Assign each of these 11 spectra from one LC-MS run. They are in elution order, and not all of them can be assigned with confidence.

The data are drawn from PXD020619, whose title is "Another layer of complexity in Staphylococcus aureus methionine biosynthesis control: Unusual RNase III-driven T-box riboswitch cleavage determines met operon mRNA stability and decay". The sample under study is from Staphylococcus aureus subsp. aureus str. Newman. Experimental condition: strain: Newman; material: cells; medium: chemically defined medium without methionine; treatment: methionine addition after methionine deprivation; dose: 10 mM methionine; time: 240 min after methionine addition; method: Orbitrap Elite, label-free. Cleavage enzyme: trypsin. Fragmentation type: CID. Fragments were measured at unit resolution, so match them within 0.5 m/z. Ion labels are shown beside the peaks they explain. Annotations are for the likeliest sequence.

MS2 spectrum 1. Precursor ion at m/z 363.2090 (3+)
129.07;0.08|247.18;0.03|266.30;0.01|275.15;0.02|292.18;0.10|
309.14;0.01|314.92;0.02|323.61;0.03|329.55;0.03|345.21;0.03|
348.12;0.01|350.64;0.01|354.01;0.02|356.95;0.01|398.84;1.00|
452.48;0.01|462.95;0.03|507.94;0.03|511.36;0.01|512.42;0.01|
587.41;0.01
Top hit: not identified

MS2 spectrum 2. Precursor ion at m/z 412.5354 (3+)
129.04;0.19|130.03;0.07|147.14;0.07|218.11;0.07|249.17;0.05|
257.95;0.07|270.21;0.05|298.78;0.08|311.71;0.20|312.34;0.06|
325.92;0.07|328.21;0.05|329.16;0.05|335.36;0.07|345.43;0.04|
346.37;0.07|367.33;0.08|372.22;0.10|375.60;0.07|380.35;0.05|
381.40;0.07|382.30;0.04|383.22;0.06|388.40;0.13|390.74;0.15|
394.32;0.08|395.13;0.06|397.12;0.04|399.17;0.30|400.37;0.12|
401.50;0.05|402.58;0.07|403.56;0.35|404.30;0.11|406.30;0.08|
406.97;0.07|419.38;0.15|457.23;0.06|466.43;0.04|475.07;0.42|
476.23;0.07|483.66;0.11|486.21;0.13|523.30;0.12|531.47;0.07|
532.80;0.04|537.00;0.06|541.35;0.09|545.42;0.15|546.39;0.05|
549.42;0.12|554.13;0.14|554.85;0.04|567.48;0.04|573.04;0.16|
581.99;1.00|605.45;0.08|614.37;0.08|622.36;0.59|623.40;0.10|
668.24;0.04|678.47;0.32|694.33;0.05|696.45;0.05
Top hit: unassigned

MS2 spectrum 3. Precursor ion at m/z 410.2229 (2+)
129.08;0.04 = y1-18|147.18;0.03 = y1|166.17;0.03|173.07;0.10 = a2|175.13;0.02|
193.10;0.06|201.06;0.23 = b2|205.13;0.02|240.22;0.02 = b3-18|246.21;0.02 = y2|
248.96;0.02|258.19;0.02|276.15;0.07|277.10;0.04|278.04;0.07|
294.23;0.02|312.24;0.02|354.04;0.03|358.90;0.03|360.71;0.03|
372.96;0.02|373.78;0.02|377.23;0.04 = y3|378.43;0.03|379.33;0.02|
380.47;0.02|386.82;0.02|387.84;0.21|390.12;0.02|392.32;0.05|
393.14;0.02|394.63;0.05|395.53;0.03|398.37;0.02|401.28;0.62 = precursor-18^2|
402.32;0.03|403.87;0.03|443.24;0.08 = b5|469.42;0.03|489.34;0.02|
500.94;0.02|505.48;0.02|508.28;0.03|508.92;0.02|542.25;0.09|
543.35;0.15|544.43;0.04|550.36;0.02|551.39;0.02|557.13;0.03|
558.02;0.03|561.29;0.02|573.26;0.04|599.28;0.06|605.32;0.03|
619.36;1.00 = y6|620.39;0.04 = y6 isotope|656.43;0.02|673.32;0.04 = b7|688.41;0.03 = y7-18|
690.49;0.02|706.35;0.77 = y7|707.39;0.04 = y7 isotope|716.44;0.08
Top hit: ISGNAMVK
Conf.: probable
Close rivals: -
Explained intensity: 63%; Protein's organism: Staphylococcus aureus

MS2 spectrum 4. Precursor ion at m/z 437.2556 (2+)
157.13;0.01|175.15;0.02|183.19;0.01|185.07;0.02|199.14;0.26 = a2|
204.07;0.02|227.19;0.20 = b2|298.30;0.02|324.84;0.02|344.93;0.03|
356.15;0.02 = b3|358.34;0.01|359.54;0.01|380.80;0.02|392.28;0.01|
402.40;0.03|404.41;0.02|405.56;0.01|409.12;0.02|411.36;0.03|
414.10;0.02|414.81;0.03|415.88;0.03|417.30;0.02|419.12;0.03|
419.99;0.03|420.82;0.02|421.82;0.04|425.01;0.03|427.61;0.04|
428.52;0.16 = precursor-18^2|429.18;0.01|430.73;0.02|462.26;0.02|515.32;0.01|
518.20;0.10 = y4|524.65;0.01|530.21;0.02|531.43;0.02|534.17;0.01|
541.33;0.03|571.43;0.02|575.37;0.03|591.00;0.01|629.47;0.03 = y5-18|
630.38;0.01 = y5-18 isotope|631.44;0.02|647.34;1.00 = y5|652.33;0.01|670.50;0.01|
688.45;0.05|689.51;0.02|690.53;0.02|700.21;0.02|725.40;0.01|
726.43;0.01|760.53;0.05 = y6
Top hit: LLEDQKK
Conf.: outside chance
Close rivals: -

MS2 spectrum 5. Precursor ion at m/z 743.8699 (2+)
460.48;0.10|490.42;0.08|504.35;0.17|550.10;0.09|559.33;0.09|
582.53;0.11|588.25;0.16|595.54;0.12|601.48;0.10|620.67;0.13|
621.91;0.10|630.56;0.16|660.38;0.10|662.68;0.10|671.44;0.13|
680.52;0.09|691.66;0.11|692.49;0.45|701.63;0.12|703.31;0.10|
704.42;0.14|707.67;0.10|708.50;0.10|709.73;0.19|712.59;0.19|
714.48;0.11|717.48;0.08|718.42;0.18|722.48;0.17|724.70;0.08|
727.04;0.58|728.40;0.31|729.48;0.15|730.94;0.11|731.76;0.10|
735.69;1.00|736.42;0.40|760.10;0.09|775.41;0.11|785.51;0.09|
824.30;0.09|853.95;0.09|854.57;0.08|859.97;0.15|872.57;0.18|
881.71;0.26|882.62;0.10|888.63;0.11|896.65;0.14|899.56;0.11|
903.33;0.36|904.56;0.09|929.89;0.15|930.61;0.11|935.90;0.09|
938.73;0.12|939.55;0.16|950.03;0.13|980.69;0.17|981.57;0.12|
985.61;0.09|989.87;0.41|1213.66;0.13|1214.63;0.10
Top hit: no peptide assigned

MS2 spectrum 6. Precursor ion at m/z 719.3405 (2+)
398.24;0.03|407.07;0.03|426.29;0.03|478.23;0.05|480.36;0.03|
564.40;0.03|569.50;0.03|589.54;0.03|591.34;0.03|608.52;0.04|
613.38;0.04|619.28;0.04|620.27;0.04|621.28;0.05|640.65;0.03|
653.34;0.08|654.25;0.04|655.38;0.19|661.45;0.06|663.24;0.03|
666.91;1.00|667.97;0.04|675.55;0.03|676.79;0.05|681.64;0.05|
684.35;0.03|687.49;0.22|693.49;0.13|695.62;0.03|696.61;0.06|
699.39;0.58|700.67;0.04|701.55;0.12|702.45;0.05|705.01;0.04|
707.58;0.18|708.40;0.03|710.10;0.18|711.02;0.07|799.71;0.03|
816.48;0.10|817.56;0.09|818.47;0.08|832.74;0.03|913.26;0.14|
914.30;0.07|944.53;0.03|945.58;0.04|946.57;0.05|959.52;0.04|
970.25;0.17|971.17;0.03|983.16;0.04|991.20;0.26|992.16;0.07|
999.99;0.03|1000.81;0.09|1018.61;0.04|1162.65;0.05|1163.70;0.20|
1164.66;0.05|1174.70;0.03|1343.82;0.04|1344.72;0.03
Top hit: unidentified

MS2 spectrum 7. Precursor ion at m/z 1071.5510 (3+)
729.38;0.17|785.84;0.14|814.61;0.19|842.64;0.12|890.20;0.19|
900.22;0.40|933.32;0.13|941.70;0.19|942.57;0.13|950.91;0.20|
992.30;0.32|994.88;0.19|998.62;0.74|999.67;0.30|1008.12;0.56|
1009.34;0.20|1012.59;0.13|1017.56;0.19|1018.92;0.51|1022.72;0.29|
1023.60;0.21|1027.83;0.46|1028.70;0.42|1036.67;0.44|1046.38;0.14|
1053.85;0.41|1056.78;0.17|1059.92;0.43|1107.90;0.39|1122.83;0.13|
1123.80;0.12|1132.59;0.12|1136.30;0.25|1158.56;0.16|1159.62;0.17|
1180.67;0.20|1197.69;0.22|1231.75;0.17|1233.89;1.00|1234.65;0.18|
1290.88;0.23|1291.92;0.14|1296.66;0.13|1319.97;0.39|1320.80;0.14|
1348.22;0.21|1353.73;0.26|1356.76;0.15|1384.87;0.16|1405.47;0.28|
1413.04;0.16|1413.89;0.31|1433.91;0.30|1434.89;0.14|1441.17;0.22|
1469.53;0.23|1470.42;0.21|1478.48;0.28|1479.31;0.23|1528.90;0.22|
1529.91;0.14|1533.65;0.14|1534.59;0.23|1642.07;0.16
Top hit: no peptide assigned

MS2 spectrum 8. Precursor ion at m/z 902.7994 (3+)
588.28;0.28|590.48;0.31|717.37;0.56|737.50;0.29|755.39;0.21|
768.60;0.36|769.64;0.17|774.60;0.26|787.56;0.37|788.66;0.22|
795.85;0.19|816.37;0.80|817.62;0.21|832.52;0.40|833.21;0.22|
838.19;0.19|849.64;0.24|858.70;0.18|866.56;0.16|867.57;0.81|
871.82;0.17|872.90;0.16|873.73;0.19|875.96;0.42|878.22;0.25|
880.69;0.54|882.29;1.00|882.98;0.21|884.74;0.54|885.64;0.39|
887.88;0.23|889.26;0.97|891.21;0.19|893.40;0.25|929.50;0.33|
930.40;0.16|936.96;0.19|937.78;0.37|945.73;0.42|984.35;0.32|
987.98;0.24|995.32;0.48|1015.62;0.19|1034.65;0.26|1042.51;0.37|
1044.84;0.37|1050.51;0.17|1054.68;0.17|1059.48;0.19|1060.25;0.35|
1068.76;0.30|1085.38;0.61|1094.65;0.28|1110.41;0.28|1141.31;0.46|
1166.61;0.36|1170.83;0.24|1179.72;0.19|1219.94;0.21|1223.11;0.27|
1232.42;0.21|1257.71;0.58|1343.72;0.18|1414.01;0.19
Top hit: no reliable match

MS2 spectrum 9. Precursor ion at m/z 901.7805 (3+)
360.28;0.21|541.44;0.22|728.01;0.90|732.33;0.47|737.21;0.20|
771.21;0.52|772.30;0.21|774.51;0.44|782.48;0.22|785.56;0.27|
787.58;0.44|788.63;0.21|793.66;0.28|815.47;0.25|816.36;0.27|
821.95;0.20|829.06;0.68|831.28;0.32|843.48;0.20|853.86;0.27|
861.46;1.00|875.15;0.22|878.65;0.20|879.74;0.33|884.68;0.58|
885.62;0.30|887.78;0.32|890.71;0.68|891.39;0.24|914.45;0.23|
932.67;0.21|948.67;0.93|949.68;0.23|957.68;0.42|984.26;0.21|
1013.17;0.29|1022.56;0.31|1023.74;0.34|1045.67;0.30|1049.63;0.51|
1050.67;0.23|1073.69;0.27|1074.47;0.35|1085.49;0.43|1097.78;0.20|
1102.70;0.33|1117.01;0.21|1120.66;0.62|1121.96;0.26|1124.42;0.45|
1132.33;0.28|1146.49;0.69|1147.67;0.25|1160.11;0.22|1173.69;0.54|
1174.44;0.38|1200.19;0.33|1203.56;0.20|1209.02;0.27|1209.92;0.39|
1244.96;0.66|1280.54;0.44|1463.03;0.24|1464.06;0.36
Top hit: unknown

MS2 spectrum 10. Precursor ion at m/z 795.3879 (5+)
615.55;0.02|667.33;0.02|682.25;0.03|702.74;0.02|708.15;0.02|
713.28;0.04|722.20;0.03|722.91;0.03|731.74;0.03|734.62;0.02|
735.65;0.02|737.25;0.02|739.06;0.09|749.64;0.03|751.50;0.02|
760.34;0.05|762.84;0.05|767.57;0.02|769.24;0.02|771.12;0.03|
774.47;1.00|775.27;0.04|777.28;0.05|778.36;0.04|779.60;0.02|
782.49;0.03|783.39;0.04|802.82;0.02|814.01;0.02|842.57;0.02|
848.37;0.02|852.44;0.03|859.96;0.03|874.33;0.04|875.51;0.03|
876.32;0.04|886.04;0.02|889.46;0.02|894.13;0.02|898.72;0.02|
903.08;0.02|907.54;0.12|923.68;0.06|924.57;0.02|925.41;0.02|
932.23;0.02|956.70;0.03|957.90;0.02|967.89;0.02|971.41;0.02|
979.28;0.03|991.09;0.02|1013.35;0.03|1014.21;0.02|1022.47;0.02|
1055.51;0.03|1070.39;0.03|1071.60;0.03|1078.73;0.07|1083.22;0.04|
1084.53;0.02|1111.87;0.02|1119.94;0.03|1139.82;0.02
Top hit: no peptide assigned

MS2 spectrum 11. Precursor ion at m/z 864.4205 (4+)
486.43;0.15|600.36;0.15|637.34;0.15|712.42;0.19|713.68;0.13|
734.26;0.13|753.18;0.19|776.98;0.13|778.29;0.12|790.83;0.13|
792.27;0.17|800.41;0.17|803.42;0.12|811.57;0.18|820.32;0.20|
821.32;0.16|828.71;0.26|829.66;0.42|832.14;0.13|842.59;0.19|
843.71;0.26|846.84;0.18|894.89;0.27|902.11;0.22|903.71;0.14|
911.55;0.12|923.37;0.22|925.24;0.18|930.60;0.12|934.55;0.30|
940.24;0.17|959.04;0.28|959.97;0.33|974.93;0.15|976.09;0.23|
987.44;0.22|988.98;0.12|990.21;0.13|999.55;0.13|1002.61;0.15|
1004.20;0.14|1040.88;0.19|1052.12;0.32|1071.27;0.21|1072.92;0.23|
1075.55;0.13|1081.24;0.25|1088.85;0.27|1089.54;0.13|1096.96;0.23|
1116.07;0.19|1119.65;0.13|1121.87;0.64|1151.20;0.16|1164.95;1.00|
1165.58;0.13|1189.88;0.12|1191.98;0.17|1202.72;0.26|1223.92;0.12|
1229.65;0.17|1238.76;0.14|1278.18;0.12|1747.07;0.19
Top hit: unidentified